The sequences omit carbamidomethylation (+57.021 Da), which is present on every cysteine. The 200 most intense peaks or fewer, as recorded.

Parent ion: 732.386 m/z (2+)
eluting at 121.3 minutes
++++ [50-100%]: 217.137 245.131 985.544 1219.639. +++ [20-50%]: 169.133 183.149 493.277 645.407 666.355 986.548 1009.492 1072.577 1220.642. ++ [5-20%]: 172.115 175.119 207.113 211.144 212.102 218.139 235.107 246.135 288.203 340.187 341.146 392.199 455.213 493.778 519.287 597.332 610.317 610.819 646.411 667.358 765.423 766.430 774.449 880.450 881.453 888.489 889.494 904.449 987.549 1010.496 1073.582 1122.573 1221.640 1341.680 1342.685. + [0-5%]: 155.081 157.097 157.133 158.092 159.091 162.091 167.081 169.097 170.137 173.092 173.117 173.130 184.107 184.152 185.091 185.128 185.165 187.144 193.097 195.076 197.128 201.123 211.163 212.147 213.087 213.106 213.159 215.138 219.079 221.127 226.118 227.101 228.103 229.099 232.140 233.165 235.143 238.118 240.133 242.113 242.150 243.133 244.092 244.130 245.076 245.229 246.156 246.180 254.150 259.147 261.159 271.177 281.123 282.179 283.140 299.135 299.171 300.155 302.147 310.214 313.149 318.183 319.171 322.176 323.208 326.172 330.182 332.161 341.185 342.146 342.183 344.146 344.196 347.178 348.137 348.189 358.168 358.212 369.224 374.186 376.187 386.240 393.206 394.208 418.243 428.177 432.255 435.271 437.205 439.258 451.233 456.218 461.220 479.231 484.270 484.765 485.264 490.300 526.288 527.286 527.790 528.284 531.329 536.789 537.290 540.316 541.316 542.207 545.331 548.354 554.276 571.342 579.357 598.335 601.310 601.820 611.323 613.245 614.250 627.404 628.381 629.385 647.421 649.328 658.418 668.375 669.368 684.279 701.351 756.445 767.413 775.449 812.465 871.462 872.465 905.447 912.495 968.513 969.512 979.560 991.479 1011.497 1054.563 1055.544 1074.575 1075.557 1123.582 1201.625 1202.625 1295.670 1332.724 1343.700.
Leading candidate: MLFSPNEPLFLR (prob. 99%)
Molecular formula: C69H106N16O17S | Cleavages seen: 11 of 11 | Source protein: Oxidoreductase, FAD-binding protein (SPO3666, Q5LM97) | Position in protein: 71-82 | Organism: Ruegeria pomeroyi
Fragment matches:
mz,ion
217.14,a2
985.54,y8
1219.64,y10
245.13,b2
645.41,y5
183.15,int(PL-CO)
1072.58,y9
1220.64,y10 isotope
986.55,y8 isotope
493.28,y8++
211.14,int(PL)
1073.58,y9 isotope
175.12,y1
646.41,y5 isotope
212.10,int(PN)
341.15,int(PNE)
888.49,y7
392.20,b3
493.78,y8++ isotope
235.11,int(FS)
774.45,y6
340.19,int(EPL)
207.11,int(FS-CO)
218.14,a2 isotope
1221.64,y10 2nd isotope
288.20,y2
889.49,y7 isotope
246.14,b2 isotope
987.55,y8 2nd isotope
1202.63,y10-NH3
536.79,y9++
435.27,y3
261.16,int(LF)
348.19,int(LFS)
775.45,y6 isotope
484.77,y8-NH3++
537.29,y9++ isotope
968.51,y8-NH3
628.38,y5-NH3
479.23,b4
1201.63,y10-H2O
184.15,int(PL-CO) isotope
428.18,int(SPNE)
358.21,int(PLF)
1332.72,y11
244.09,int(NE)
233.17,int(LF-CO)
167.08,int(SP-H2O)
1054.56,y9-H2O
451.23,a4
418.24,y3-NH3
871.46,y7-NH3
158.09,y1-NH3
393.21,b3 isotope
271.18,y2-NH3
185.09,int(SP)
330.18,int(LFS-H2O)
212.15,int(PL) isotope
528.28,y9-NH3++
1055.54,y9-NH3
157.10,int(SP-CO)
548.35,y4
461.22,b4-H2O
484.27,y8-H2O++
527.79,y9-H2O++
629.39,y5-NH3 isotope
374.19,b3-H2O
485.26,y8-NH3++ isotope
332.16,int(FSP)
756.45,y6-H2O
281.12,int(SPN-H2O)
969.51,y8-NH3 isotope
184.11,int(PN-CO)
872.47,y7-NH3 isotope
394.21,b3 2nd isotope
531.33,y4-NH3
322.18,int(EPL-H2O)
227.10,int(EP)
342.15,int(PNE) isotope
299.14,int(SPN)
213.11,int(PN) isotope

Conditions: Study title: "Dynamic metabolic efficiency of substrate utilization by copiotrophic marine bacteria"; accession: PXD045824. Organisms in this study: Alteromonas macleodii and Ruegeria pomeroyi DSS-3. Recorded for this sample: strain: DSS-3; material: cells; medium: acetate. Digestion of the proteins employed trypsin. The mass spectrometer used for acquisition was Orbitrap Fusion.